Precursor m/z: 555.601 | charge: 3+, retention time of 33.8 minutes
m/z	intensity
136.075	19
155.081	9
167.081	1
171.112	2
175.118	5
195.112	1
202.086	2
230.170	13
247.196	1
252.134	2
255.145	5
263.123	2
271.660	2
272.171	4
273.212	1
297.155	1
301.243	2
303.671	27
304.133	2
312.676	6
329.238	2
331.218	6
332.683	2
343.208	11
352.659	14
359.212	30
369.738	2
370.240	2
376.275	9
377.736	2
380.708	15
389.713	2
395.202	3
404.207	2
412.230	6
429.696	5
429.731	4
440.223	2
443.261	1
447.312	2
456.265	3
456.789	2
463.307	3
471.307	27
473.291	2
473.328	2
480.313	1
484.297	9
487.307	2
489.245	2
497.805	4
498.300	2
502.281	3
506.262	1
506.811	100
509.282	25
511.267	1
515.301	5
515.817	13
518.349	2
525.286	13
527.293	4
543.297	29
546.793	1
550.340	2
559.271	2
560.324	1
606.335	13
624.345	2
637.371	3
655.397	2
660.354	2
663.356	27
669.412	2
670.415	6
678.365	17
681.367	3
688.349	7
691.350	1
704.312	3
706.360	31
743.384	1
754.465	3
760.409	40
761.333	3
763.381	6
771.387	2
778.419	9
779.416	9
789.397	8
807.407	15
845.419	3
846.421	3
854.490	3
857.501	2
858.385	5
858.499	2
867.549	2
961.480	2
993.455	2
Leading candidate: [TMT6plex]-EPSYTPGPPS[Phospho]APR
Posterior probability: 99%
Close rivals: none in contention
Formula: C68[13C]4H111N17[15N]O25P; Explained intensity: 59%; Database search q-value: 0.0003; Source protein: Titin (Ttn, A2ASS6); Species: Mus musculus; Neutral mass: 1663.781 Da; Residues whose order the peaks leave open: P9-S10
Matched peaks: y1 = 175.118; y2 = 272.171; y3 = 343.208; y5^2 = 304.133; y6 = 704.312; y6^2 = 352.659; y7 = 761.333; y8 = 858.385; y8^2 = 429.696; b1 = 359.212; b2 = 456.265; b3 = 543.297; b4 = 706.360; b5 = 807.407; b7 = 961.480; y2-17 = 255.145; y4-98 = 412.230; y5-98 = 509.282; y6-98 = 606.335; y6-98^2 = 303.671; y7-98 = 663.356; y8-98 = 760.409; y8-98^2 = 380.708; b3-18 = 525.286; b4-18 = 688.349; b5-18 = 789.397; a1 = 331.218; a3 = 515.301; a4 = 678.365; a5 = 779.416; PG internal = 155.081; PP internal = 195.112; PGP internal = 252.134; imm Y = 136.075; whole tag = 230.170

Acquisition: The sample originates from Mus musculus. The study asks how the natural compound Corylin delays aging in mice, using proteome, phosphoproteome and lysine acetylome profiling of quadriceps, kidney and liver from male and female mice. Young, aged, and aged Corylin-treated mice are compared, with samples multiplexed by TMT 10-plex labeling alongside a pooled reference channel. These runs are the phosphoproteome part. Sample details: strain: C57BL/6J; material: quadriceps muscle; extract: TiO2 phosphopeptide enrichment (acetyl-lysine flow-through); sex: female; mixed groups: young, aged, aged + Corylin, pooled reference. Digest: trypsin. Recorded on Orbitrap Fusion Lumos.